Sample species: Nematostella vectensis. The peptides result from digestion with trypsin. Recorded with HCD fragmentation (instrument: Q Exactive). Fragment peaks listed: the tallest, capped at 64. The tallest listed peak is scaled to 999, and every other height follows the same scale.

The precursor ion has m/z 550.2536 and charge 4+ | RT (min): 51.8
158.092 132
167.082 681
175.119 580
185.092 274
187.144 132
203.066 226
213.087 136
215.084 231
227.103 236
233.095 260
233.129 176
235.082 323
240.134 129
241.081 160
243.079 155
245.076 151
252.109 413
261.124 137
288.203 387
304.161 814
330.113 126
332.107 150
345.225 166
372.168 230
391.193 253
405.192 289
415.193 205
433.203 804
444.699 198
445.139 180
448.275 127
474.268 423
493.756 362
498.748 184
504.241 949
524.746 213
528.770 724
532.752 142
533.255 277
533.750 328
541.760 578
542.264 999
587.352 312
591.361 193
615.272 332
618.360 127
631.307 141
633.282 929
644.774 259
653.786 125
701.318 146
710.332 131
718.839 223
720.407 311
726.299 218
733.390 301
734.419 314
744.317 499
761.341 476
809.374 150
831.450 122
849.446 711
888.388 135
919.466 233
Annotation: 504.241 y(4), 633.282 y(5), 304.161 y(2), 433.203 y(3), 175.119 y(1), 744.317 y(6)-NH3, 761.341 y(6), 615.272 y(5)-H2O, 233.095 a(2), 372.168 y(6)-H2O(2+), 415.193 y(3)-H2O, 445.139 b(4)-H2O, 243.079 b(2)-H2O, 332.107 SDE internal, 158.092 y(1)-NH3, 710.332 b(12)-H2O(2+), 330.113 b(3)-H2O, 653.786 b(11)-H2O(2+)
Match: EMSDEDKKPYTIQEAEER
Confidence: high, 90%
Close rivals: n/a
Theoretical neutral mass: 2196.9845 Da
Precursor error: +0.4 ppm
Backbone bonds with an ion: 6 of 17
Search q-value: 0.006
Source protein: HMG box domain-containing protein (NEMVEDRAFT_v1g185184, A7S3C7)
Protein's organism: Nematostella vectensis
Precursor neutral mass: 2196.985 Da